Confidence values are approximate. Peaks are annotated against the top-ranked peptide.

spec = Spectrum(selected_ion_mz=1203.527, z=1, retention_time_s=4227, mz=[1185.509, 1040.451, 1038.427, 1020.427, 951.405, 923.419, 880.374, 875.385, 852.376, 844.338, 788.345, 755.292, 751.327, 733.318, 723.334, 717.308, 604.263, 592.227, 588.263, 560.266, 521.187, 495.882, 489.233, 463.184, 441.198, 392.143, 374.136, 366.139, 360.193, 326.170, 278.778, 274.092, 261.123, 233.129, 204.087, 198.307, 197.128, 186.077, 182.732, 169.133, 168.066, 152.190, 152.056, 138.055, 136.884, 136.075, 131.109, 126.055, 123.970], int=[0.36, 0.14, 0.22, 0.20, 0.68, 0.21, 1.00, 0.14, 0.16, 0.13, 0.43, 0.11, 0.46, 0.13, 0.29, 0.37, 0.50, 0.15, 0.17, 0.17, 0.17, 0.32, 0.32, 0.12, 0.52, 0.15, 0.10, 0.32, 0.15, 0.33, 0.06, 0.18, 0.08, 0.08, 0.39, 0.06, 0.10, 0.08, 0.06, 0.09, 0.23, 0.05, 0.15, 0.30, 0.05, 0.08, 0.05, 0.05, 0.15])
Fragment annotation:
* 844.34 = y7
* 1040.45 = y9 +PV
* 261.12 = b2 +YP
* 360.19 = b3 +V
* 489.23 = b4 +E
* 604.26 = b5 +D
* 751.33 = b6 +F
* 880.37 = b7 +E
* 951.41 = b8 +A
* 1038.43 = b9 +S
* 733.32 = b6-H2O
* 1020.43 = b9-H2O
* 233.13 = a2
* 723.33 = a6
* 852.38 = a7
* 923.42 = a8
* 1185.51 = p-H2O
* 169.13 = internal-PV-CO
* 197.13 = internal-PV
* 326.17 = internal-PVE
* 374.14 = internal-EDF-H2O
* 392.14 = internal-EDF
* 441.20 = internal-PVED
* 463.18 = internal-DFEA
* 521.19 = internal-EDFE
* 588.26 = internal-PVEDF
* 717.31 = internal-PVEDFE
* 136.08 = imm. Y
Call: YPVEDFEASF (0.99)
Mods: none | Molecular formula: C57H74N10O19 | Calculated monoisotopic mass: 1202.5132 Da | Matched intensity: 68% | Backbone bonds with an ion: 9 of 9 | Measured neutral mass: 1202.520 Da | Order not shown by the fragments: none

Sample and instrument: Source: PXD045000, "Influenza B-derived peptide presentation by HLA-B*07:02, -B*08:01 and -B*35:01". The sample was sourced from Homo sapiens. Keep in mind that nobody digested this sample with a protease before measuring it. Instrument of acquisition: Q Exactive.